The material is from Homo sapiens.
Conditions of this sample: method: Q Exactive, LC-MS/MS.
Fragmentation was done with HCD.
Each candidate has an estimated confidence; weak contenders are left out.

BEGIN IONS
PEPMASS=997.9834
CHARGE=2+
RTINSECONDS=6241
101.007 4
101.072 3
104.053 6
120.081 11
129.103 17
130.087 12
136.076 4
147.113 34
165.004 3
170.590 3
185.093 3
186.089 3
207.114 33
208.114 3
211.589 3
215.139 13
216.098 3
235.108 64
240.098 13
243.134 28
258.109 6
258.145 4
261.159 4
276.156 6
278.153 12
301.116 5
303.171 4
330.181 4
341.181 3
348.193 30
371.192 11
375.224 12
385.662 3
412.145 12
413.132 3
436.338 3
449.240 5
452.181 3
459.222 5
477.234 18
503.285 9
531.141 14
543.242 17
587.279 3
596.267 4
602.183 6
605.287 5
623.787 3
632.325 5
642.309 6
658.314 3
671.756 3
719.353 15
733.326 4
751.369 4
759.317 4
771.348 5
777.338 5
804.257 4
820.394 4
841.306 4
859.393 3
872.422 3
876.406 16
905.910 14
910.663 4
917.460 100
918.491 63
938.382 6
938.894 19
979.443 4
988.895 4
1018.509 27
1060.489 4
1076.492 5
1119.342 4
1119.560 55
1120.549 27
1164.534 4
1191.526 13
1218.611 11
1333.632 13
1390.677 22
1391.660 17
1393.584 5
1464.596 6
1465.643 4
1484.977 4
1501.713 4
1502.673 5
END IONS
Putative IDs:
* SFLEQGDVTTPTSEQVEK | 0.99
Molecular formula: C85H135N21O34; Cleavages seen: 16 of 17; Protein match: Mevalonate kinase (MVK, Q03426); Species: Homo sapiens; Observed mass: 1993.952 Da
Labelled peaks: 101.072 -> Q immonium; 120.081 -> F immonium; 129.103 -> y1-H2O+; 130.087 -> y1-NH3+; 147.113 -> y1+; 186.089 -> internal-QG; 207.114 -> a2+; 208.114 -> a2+ M+1; 215.139 -> internal-LE-CO; 235.108 -> b2+; 240.098 -> internal-EQ-H2O; 243.134 -> internal-LE; 258.109 -> internal-EQ; 258.145 -> y2-H2O+; 261.159 -> internal-FL; 276.156 -> y2+; 301.116 -> internal-QGD; 330.181 -> b3-H2O+; 348.193 -> b3+; 371.192 -> internal-LEQ; 375.224 -> y3+; 449.240 -> a4+; 459.222 -> b4-H2O+; 477.234 -> b4+; 503.285 -> y4+; 543.242 -> internal-PTSEQ; 587.279 -> b5-H2O+; 605.287 -> b5+; 632.325 -> y5+; 642.309 -> internal-PTSEQV; 658.314 -> y12-H2O++; 719.353 -> y6+; 751.369 -> y14-NH3++; 759.317 -> b7-H2O+; 777.338 -> b7+; 820.394 -> y7+; 859.393 -> b8-NH3+; 872.422 -> y16-NH3++; 876.406 -> b8+; 917.460 -> y8+; 1018.509 -> y9+; 1060.489 -> b10-H2O+; 1119.560 -> y10+; 1218.611 -> y11+; 1333.632 -> y12+; 1390.677 -> y13+; 1501.713 -> y14-NH3+